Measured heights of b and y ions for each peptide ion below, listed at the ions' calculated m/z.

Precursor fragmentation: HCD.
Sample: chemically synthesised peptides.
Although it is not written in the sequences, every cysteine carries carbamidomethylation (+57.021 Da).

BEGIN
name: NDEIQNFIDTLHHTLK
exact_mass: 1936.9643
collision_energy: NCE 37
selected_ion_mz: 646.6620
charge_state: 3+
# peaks
230.0771/100 (b2)
359.1198/70 (b3)
964.5211/70 (y8)
147.1128/67 (y1)
498.3035/54 (y4)
635.3624/42 (y5)
1077.6051/38 (y9)
260.1969/32 (y2)
361.2445/27 (y3)
849.4941/27 (y7)
1224.6736/20 (y10)
482.7642/14 (y8 2+)
425.2507/12 (y7 2+)
539.3062/12 (y9 2+)
END

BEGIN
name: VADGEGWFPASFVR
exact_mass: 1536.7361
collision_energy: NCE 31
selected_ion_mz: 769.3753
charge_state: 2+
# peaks
676.3777/100 (y6)
823.4461/69 (y7)
1066.5469/53 (y9)
1009.5254/24 (y8)
1367.6378/16 (y12)
175.1190/13 (y1)
1252.6110/13 (y11)
171.1128/10 (b2)
1195.5895/8 (y10)
286.1397/7 (b3)
508.2878/7 (y4)
274.1874/5 (y2)
343.1612/5 (b4)
715.3046/5 (b7)
421.2558/4 (y3)
472.2038/4 (b5)
579.3250/4 (y5)
1438.6750/3 (y13)
412.2267/2 (y7 2+)
684.3226/2 (y12 2+)
862.3730/2 (b8)
END

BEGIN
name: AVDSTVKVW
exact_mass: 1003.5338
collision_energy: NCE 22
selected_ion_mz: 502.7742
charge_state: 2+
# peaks
834.4356/100 (y7)
171.1128/47 (b2)
800.4512/25 (b8)
205.0972/20 (y1)
719.4086/20 (y6)
286.1397/16 (b3)
531.3289/13 (y4)
632.3766/11 (y5)
432.2605/8 (y3)
304.1656/6 (y2)
373.1718/4 (b4)
467.2556/3 (y8 2+)
474.2195/3 (b5)
573.2878/3 (b6)
701.3828/3 (b7)
417.7214/2 (y7 2+)
END

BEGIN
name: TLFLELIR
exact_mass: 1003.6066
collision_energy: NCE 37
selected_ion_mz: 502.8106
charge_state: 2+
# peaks
790.4822/100 (y6)
643.4138/43 (y5)
530.3297/35 (y4)
215.1390/32 (b2)
175.1190/18 (y1)
401.2871/18 (y3)
288.2030/4 (y2)
362.2074/4 (b3)
903.5662/3 (y7)
475.2915/2 (b4)
END

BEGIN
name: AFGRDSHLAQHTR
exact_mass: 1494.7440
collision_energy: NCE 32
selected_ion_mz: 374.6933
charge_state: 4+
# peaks
612.3212/100 (y5)
541.2841/55 (y4)
413.2256/52 (y3)
276.1666/44 (y2)
175.1190/29 (y1)
725.4053/26 (y6)
426.5534/20 (y11 3+)
475.5762/18 (y12 3+)
547.2623/18 (b5)
306.6642/16 (y5 2+)
363.2063/15 (y6 2+)
207.1164/14 (y3 2+)
442.7223/13 (b8 2+)
386.1803/11 (b7 2+)
288.1596/7 (y7 3+)
317.1703/7 (y8 3+)
432.2354/7 (b4)
771.3533/6 (b7)
431.7357/5 (y7 2+)
219.1128/4 (b2)
478.2408/4 (b9 2+)
634.2944/4 (b6)
271.1457/3 (y4 2+)
532.7653/3 (y9 2+)
639.3265/3 (y11 2+)
884.4373/3 (b8)
END